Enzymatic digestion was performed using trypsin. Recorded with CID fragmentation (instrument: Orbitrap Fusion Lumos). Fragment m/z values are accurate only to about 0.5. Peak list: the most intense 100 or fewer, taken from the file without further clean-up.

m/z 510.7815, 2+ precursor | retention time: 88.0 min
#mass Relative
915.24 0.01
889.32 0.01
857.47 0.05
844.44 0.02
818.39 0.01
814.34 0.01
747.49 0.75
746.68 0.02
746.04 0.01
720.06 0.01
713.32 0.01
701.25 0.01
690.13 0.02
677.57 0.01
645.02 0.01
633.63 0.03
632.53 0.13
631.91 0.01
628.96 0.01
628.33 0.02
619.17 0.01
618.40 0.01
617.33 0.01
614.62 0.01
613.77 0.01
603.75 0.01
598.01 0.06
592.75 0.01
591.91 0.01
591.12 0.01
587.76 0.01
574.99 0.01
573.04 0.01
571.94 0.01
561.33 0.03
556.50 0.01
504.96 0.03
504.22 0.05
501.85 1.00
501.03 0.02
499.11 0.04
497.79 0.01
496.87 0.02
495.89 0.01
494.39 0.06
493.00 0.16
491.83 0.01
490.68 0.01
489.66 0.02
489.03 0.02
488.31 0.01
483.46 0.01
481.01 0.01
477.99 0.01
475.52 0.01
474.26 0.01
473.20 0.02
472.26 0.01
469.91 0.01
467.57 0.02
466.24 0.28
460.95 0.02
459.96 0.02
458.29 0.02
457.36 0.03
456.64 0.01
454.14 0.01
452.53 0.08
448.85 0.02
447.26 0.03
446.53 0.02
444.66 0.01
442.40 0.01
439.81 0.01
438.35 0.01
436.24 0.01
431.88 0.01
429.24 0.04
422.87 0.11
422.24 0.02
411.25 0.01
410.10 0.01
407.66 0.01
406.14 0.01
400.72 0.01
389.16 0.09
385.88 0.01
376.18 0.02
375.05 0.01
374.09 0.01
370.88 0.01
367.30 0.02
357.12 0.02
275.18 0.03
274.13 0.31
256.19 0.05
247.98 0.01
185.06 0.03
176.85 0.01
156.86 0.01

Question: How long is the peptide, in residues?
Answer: 8 residues long.

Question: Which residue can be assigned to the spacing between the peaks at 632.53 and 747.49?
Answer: Subtraction gives 114.96, which matches the residue mass of aspartate (D) (115.03).

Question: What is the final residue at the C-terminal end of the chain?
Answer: Alanine, A.

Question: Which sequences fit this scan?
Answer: (tmt)-AFLADPSA
Probability correct: 0.95

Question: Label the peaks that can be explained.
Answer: 274.13: y3, 389.16: y4, 561.33: b3, 632.53: b4, 747.49: b5, 256.19: y3-H2O, 501.85: p-H2O++, 633.63: b4 isotope

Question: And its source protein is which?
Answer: Large ribosomal subunit protein uL10 (Rplp0, P14869), residues 267 to 274.

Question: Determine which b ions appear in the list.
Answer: b3, b4 and b5.

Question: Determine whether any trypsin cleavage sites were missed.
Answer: None were missed.

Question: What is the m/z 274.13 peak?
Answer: The ion observed at m/z 274.13 is y3. It represents the last 3 residues (PSA), charge 1+.